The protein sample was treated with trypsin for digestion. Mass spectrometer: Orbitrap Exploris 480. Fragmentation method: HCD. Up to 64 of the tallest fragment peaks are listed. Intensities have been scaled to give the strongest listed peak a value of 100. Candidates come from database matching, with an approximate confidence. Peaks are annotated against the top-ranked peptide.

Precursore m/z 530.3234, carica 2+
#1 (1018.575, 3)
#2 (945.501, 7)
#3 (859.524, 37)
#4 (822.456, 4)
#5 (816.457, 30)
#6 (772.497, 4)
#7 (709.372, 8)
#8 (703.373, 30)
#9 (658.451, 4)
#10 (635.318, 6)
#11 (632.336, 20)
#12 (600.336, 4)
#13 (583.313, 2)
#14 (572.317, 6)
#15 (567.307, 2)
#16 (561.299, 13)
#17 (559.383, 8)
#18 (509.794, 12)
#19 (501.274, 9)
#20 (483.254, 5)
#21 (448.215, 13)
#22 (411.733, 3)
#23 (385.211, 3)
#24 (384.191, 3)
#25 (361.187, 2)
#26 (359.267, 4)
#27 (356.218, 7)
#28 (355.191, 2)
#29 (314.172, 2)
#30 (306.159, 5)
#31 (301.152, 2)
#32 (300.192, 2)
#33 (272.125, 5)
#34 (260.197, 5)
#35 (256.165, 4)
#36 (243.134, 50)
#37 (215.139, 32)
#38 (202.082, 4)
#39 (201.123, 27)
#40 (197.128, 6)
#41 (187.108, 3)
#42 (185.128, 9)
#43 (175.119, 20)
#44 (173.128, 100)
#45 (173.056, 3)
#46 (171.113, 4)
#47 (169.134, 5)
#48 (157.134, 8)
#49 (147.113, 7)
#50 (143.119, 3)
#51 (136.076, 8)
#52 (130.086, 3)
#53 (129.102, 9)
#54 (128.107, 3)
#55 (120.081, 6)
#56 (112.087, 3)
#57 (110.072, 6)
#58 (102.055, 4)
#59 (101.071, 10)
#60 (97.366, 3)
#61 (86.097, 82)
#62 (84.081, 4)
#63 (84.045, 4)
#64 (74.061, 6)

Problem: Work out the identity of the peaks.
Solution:
ion	m/z
y1	147.113
y2	260.197
y3	359.267
y5	559.383
y6	658.451
y7	772.497
y8	859.524
b2	201.123
b5	501.274
y1-H2O	129.102
y1-NH3	130.086
b4-H2O	384.191
b5-H2O	483.254
a1	74.061
a2	173.128
int. VS	187.108
int. SN	202.082
int. VSL	300.192
int. VSN	301.152
imm(K-NH3)	84.081
imm(L/I)	86.097

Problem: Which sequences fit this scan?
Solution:
* TVSNVSLVLK (confidence 99%)
Likely also present: IEIAALSADR, 2+, precursor 529.80. Ions: y1 175.119, b2 243.134, b3 356.218, y4 448.215, y5 561.299, y6 632.336, y7 703.373, y8 816.457, y9 945.501